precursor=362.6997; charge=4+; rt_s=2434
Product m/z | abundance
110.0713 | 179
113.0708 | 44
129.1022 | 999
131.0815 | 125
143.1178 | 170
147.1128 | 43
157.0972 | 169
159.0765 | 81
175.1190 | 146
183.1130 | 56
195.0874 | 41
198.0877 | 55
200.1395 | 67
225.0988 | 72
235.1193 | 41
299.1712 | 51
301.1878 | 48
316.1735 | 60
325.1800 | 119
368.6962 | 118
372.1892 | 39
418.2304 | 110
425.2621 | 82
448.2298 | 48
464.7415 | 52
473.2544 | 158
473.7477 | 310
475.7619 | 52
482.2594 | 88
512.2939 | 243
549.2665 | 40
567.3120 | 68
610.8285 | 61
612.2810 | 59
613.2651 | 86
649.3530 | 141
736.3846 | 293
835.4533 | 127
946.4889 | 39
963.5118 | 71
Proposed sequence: GVASGIQVSHSHIR
Assignment confidence: 0.99
Mods: none
Chemical formula: C61H102N22O19
Calculated monoisotopic mass: 1446.7692 Da
Precursor mass error: +0.4 ppm
Matched intensity: 83%
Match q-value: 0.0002
Observed mass: 1446.770 Da
Order taken from the database: G1-V2, H12-I13
Fragment annotation: 129.10 a2, 473.75 y8-NH3++, 736.38 y6, 512.29 y4, 110.07 immonium H, 157.10 b2, 473.25 y8-H2O++, 175.12 y1, 649.35 y5, 835.45 y7, 131.08 internal-AS-CO, 325.18 y5++, 368.70 y6++, 418.23 y7++, 482.26 y8++, 425.26 y3, 159.08 internal-AS, 225.10 internal-SH, 963.51 y8, 567.31 y10++, 200.14 a3, 610.83 y11++, 316.17 y5-H2O++, 299.17 internal-GIQ, 946.49 y8-NH3, 372.19 b5

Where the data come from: Enzymatic digestion was performed using trypsin. The fragmentation method was HCD, and the measurements were made on Orbitrap Exploris 480.